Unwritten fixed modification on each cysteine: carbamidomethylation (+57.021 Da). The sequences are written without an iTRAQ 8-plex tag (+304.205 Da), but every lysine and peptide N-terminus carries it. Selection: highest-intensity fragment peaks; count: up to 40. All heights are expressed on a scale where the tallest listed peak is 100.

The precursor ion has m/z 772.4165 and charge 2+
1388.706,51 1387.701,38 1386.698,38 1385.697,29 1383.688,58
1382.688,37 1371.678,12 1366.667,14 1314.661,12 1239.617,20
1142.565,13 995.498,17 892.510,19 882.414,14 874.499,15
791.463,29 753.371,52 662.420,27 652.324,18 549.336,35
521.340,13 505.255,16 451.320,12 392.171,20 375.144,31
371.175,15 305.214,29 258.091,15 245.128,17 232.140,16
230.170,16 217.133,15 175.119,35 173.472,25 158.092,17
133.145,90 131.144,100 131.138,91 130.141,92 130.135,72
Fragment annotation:
158.09,y_1-NH3
175.12,y_1
232.14,y_2
305.21,cleaved tag
375.14,y_3-NH3
392.17,y_3
505.26,y_4
521.34,a_2
549.34,b_2
652.32,y_5
662.42,b_3
753.37,y_6
791.46,b_4
874.50,b_5-H2O
882.41,y_7
892.51,b_5
995.50,y_8
1142.57,y_9
Peptide call: PFLETFICGR (99%)
Modifications: only the fixed ones
Formula: C64[13C]7H110N17[15N]O18S
Calculated monoisotopic mass: 1542.8171 Da
Matched intensity: 32%
Bond coverage: 9 of 9
Protein match: Ran GTPase-activating protein 1 (RNA1, P11745)
Location: 173-182
Precursor neutral mass: 1542.818 Da

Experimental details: Origin (species): Saccharomyces cerevisiae. Proteins were subjected to digestion with trypsin. Peptide fragmentation: HCD.